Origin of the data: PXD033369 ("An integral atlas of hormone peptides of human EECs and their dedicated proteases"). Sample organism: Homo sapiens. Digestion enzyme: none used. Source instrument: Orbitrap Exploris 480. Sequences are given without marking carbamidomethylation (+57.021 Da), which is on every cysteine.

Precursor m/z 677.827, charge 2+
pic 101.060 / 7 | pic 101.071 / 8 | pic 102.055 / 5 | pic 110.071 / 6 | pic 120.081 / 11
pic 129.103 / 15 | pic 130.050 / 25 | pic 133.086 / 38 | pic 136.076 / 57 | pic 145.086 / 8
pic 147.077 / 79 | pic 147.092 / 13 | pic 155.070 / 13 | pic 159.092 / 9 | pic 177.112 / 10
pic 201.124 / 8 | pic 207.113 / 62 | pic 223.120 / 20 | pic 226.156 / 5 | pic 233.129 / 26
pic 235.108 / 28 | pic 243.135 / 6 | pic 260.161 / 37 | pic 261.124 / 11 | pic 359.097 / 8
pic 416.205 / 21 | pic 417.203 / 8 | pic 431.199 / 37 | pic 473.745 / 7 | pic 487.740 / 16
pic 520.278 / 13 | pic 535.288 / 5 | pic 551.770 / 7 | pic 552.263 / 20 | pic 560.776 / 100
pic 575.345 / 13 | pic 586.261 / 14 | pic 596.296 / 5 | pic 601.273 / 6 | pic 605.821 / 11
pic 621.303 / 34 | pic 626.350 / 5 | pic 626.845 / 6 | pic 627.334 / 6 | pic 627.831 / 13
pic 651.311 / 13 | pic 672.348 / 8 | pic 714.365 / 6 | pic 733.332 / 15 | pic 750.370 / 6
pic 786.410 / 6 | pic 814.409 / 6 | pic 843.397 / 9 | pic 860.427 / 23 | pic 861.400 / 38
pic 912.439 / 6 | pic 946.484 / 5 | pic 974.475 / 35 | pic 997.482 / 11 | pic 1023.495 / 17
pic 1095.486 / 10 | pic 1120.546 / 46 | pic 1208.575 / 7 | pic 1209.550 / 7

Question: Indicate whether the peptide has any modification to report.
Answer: No modification to report.

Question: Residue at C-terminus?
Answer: Glutamine (Q).

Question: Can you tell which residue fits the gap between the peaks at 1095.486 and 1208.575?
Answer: The match is leucine or isoleucine (L/I): gap 113.089, residue mass 113.084.

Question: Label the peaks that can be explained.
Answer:
101.071: imm(Q)
110.071: imm(H)
120.081: imm(F)
130.050: y(1)-NH3
136.076: imm(Y)
147.077: y(1)
207.113: a(2)
233.129: internal PY-CO
235.108: b(2)
243.135: y(2)-NH3
260.161: y(2)
261.124: internal PY
535.288: y(4)
551.770: y(9)-H2O 2+
552.263: y(9)-NH3 2+
560.776: y(9) 2+
586.261: internal PYSTH
596.296: y(10) 2+
672.348: y(5)
733.332: internal PYSTHF
843.397: y(7)-NH3
860.427: y(7)
1023.495: y(8)
1095.486: b(9)
1120.546: y(9)
1208.575: b(10)

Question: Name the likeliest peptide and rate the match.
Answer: YAPYSTHFQLQ
Reliability: almost certain
Lower-ranked matches: n/a

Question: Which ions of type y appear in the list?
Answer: y1, y2, y4, y5, y7, y8, y9 and y10.